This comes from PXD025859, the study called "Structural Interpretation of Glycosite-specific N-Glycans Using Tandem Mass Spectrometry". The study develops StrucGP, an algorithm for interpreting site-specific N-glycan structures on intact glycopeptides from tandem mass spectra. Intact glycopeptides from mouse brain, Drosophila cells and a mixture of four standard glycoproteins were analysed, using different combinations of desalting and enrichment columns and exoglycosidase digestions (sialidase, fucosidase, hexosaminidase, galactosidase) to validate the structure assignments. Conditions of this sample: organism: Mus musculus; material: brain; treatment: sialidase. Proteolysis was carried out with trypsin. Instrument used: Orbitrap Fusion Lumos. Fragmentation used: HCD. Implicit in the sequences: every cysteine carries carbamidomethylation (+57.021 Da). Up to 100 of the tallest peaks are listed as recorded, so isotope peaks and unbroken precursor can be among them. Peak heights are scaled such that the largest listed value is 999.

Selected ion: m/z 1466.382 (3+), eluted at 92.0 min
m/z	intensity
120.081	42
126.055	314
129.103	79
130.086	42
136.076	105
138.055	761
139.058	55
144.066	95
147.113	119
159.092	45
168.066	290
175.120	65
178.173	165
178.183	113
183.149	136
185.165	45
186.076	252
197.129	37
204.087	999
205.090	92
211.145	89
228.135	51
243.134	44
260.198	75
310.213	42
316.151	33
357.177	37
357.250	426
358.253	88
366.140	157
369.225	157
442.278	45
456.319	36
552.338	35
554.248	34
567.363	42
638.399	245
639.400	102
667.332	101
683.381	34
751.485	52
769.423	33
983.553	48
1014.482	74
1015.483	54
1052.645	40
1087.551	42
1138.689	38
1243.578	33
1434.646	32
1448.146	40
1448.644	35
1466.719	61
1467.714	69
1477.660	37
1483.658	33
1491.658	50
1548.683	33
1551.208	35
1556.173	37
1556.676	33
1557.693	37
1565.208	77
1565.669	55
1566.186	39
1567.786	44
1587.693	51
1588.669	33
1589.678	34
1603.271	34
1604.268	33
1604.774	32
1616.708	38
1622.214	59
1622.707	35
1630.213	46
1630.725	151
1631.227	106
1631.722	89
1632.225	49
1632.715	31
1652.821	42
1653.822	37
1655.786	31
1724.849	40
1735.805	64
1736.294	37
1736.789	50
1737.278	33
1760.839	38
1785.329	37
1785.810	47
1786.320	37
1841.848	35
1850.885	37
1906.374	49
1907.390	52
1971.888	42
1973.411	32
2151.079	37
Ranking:
1) LNQ(+0.98)ATVTSN(+0.98)RPGLFYGQCSEICGSNHSFMPIVLEMVPLK (confidence 50%)
2) LNQ(+0.98)ATVTSNRPGLFYGQ(+0.98)CSEICGSNHSFMPIVLEMVPLK (confidence 20%)
3) LNQ(+0.98)ATVTSNRPGLFYGQCSEICGSN(+0.98)HSFMPIVLEMVPLK (confidence 10%)
Measured neutral mass: 4396.124 Da
Fragment ions for the leading candidate: 120.08 imm F, 129.10 y1-H2O, 130.09 y1-NH3, 136.08 imm Y, 147.11 y1, 228.14 b2, 260.20 y2, 357.18 b3, 357.25 y3, 358.25 y3 13C, 456.32 y4, 1087.55 b10, 1138.69 y10, 1556.17 b28-NH3++, 1556.68 b28-NH3++ 13C, 1630.21 b29++, 1630.73 b29++ 13C, 1631.23 b29++ 13C2, 1631.72 b29++ 13C3, 1655.79 y29++, 1724.85 y30-H2O++